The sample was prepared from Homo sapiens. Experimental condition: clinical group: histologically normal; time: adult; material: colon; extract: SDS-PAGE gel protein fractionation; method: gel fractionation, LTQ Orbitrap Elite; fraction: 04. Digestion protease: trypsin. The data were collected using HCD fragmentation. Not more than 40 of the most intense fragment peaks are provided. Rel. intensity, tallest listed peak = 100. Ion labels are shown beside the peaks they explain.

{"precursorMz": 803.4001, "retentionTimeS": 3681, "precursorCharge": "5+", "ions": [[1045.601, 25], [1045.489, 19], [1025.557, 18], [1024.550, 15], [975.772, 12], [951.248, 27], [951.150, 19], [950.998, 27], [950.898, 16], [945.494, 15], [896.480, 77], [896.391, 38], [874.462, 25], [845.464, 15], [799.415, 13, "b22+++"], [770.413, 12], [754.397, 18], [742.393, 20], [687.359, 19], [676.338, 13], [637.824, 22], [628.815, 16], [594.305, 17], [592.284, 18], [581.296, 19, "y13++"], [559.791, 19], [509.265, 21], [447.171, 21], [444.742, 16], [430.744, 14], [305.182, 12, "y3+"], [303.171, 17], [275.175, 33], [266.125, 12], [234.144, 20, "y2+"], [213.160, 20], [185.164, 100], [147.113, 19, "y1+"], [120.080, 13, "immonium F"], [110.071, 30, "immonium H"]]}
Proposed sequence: [+42.0106]-LVSNHSLHETSSVFVDSLTKATC[+57.0215]APQHGAPGPGPADASK
Match probability: 0.55
Also possible: LVSNHSLHETSSVFVDSLTK[+42.0106]ATC[+57.0215]APQHGAPGPGPADASK (0.05)
Same sequence; the site is what is uncertain.
Neutral mass: 4011.964 Da